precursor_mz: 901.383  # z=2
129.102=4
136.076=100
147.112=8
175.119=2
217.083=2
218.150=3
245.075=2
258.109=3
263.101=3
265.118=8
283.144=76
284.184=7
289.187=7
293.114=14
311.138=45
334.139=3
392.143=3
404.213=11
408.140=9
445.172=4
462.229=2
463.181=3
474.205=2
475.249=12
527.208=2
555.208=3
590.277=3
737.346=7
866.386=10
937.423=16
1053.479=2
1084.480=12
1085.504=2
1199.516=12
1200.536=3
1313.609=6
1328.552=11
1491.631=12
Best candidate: YFYEDFAEFDADAAK (prob. 0.99)
Modified residues: none; Formula: C85H108N16O28; Monoisotopic mass: 1800.7519 Da; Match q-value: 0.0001; From protein: Glutamate--tRNA ligase (gltX, Q8XBN2); Position in protein: 363-377; Species: Escherichia coli; Neutral mass: 1800.751 Da; Order not shown by the fragments: Y1-F2, D5-F6
Peak annotations:
y1-H2O: 129.102
Y immonium: 136.076
y1: 147.112
int. ED-CO: 217.083
y2: 218.150
int. ED: 245.075
int. ADA: 258.109
int. DF: 263.101
int. YE-CO: 265.118
a2: 283.144
y3: 289.187
int. YE: 293.114
b2: 311.138
int. DFA: 334.139
int. EDF: 392.143
y4: 404.213
int. YED: 408.140
int. EDFA: 463.181
b3: 474.205
y5: 475.249
int. FYED: 555.208
y6: 590.277
y7: 737.346
y8: 866.386
y9: 937.423
y11: 1199.516
y12: 1328.552
y13: 1491.631

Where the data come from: Material from Escherichia coli was analysed. Recorded for this sample: run type: fraction series; material: cells; pool: peptides of all growth temperatures (37°C and 42°C); extract: high pH reversed-phase peptide fraction. The protease here was trypsin. Data acquired on Q Exactive.